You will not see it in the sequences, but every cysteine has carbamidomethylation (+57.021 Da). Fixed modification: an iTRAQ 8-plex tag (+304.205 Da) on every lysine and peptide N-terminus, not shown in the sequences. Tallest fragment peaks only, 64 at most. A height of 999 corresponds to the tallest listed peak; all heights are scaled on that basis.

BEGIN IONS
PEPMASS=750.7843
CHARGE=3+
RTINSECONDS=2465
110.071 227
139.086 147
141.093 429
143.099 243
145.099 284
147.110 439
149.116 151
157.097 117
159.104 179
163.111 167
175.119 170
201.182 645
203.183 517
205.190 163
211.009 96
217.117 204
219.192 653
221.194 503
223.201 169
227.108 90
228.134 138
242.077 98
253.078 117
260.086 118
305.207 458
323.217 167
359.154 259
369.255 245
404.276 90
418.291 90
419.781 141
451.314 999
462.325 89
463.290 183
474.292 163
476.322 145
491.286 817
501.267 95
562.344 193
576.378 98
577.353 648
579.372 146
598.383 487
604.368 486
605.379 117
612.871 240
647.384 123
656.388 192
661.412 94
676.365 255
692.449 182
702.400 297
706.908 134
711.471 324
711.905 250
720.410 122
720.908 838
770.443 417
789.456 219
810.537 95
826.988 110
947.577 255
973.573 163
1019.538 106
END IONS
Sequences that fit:
1. KTISDASEVLFK, high
PTMs: only the fixed ones
Chemical formula: C81[13C]21H172N23[15N]3O29
Theoretical neutral mass: 2249.3399 Da
Mass error: -3.9 ppm
Explained intensity: 32%
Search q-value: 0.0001
Source protein: VWFA domain-containing protein (C7M84_015310, A0A423SR26)
Protein positions: 47-58
Neutral mass: 2249.331 Da
Cleavage: one end was not made by the enzyme
Matched peaks: 451.314 = y1 | 598.383 = y2 | 711.471 = y3 | 810.537 = y4 | 369.255 = b1²⁺ | 419.781 = b2²⁺ | 476.322 = b3²⁺ | 577.353 = b5²⁺ | 612.871 = b6²⁺ | 656.388 = b7²⁺ | 720.908 = b8²⁺ | 770.443 = b9²⁺ | 826.988 = b10²⁺ | 647.384 = b7-H2O²⁺ | 711.905 = b8-H2O²⁺

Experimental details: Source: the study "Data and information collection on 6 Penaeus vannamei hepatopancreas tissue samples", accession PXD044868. Derived from Penaeus vannamei. Sample details: material: hepatopancreas; treatment: white spot syndrome virus infection; time: 12 h post infection. Enzyme used for proteolysis: trypsin. Source instrument: Q Exactive HF.